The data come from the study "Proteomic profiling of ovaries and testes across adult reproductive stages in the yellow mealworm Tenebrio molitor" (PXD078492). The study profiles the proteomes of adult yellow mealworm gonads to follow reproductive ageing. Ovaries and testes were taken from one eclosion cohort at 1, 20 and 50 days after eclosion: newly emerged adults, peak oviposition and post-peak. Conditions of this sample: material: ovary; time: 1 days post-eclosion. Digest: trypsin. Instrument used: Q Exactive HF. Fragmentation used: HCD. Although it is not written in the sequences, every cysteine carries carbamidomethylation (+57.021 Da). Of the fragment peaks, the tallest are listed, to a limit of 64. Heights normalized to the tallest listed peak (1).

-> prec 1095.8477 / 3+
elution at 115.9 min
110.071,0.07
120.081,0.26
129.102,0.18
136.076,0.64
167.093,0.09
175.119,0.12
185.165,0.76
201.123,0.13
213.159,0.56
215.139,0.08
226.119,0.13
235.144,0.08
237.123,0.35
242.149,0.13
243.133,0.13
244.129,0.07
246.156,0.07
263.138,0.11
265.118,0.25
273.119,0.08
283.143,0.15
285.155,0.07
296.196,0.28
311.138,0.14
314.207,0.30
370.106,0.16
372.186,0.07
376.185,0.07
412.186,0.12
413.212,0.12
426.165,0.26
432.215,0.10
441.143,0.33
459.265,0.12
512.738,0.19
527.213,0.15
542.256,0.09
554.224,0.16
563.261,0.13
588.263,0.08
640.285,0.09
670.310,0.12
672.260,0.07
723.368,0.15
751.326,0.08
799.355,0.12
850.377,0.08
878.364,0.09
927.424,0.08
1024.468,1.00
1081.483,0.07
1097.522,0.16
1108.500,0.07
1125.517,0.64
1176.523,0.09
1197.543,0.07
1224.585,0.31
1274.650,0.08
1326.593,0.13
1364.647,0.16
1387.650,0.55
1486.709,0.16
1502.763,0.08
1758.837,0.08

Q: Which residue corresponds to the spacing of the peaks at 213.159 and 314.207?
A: They sit 101.048 apart, and that matches threonine (T) (residue mass 101.048).

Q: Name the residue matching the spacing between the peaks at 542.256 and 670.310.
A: Measured gap 128.054 versus residue mass 128.059: a match to glutamine (Q).

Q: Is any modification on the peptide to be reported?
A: No, none.

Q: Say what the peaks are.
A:
| m/z | ion |
|---|---|
| 1024.468 | y8+ |
| 185.165 | a2+ |
| 1125.517 | y9+ |
| 136.076 | imm(Y) |
| 213.159 | b2+ |
| 1387.650 | y11+ |
| 237.123 | internal-TY-CO |
| 1224.585 | y10+ |
| 314.207 | b3+ |
| 296.196 | b3-H2O+ |
| 120.081 | imm(F) |
| 426.165 | internal-YFD |
| 265.118 | internal-TY |
| 512.738 | y8++ |
| 129.102 | y1-H2O+ |
| 1486.709 | y12+ |
| 527.213 | internal-TYFD |
| 283.143 | internal-YF-CO |
| 311.138 | internal-YF |
| 201.123 | internal-VT |
| 563.261 | y9++ |
| 226.119 | internal-PQ |
| 799.355 | y6+ |
| 670.310 | y5+ |
| 413.212 | y3+ |
| 412.186 | internal-TYF |
| 263.138 | internal-VY |
| 542.256 | y4+ |
| 927.424 | y7+ |
| 235.144 | internal-VY-CO |
| 1758.837 | y15+ |
| 273.119 | internal-SNA |
| 110.071 | imm(H) |
| 285.155 | internal-NAV |
| 372.186 | internal-SNAV |

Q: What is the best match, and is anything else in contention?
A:
1. LVTYFDYFYSDLSNAVYVTPQEQEHEK - 99%

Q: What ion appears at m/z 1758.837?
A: That's y15+ at m/z 1758.837, in other words the last 15 residues (SNAVYVTPQEQEHEK), charge 1+.

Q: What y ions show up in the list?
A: y3, y4, y5, y6, y7, y8, y9, y10, y11, y12 and y15.

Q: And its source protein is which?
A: Uncharacterized protein (GEV33_014425, A0A8J6H507), residues 1915 to 1941.